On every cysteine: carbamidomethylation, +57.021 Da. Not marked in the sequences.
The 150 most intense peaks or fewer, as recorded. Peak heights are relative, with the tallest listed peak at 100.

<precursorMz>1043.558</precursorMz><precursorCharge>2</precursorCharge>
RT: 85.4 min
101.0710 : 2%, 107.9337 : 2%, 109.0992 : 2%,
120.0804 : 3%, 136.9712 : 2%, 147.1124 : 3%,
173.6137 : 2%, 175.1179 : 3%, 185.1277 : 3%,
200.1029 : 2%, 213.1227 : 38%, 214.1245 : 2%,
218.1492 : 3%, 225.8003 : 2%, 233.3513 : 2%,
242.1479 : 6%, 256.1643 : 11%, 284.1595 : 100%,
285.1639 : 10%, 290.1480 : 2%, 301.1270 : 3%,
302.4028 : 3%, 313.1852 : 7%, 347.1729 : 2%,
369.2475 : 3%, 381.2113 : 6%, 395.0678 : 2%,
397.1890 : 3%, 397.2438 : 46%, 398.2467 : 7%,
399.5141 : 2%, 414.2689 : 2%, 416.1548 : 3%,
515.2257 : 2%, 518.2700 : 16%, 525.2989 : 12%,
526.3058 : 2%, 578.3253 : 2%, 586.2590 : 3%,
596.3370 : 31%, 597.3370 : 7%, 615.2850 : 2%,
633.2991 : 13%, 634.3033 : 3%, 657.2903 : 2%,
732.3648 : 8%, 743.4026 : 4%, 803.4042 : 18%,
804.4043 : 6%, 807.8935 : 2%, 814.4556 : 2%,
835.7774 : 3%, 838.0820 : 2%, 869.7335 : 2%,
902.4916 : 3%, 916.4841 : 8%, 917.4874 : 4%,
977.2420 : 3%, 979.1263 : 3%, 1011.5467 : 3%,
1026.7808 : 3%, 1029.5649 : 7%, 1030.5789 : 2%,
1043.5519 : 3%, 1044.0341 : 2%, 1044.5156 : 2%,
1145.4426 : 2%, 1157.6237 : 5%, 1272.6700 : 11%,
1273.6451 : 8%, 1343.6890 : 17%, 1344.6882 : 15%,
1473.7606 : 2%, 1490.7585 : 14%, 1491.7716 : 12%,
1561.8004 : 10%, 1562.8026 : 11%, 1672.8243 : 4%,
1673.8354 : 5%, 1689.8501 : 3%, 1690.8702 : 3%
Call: [Formyl]-IAALQAFADQLIAVDHYAK
Estimated confidence: highly likely
Modified residues: formylation on the N-terminus; Molecular formula: C96H148N24O28; Calculated monoisotopic mass: 2085.0895 Da; Backbone bonds with an ion: 16 of 18; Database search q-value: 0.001; Measured neutral mass: 2085.101 Da; Order not shown by the fragments: I1-A2, A8-D9
Peaks accounted for:
y1	147.11
y2	218.15
y3	381.21
y4	518.27
y5	633.30
y6	732.36
y7	803.40
y8	916.48
y9	1029.56
y10	1157.62
y12	1343.69
y13	1490.76
y14	1561.80
y15	1689.85
b2	213.12
b3	284.16
b4	397.24
b5	525.30
b6	596.34
b7	743.40
y5-H2O	615.29
y9-H2O	1011.55
y15-NH3	1672.82
b6-H2O	578.33
a2	185.13
a3	256.16
a4	369.25
p^2+	1043.55
int. QA	200.10
int. LQ	242.15
int. AFA	290.15
int. HY	301.13
int. ALQ	313.19
int. QAF	347.17
int. DHY	416.15
int. VDHY	515.23
Q immonium	101.07
F immonium	120.08
b2 isotope	214.12
b3 isotope	285.16
b4 isotope	398.25
b5 isotope	526.31
b6 isotope	597.34
y5 isotope	634.30
y7 isotope	804.40
y8 isotope	917.49
y9 isotope	1030.58
y12 isotope	1344.69
y13 isotope	1491.77
y14 isotope	1562.80
y15-NH3 isotope	1673.84
y15 isotope	1690.87

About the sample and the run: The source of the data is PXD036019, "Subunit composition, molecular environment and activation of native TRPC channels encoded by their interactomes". Species listed for the study: Mus musculus and Rattus norvegicus. Experimental condition: material: brain plasma membrane-enriched fraction; genotype: TRPC1 knockout; treatment: affinity purification with anti-TRPC1 antibodies (1A+1B); extract: solubilised in ComplexioLyte CL-91. The peptides come from proteins digested with trypsin.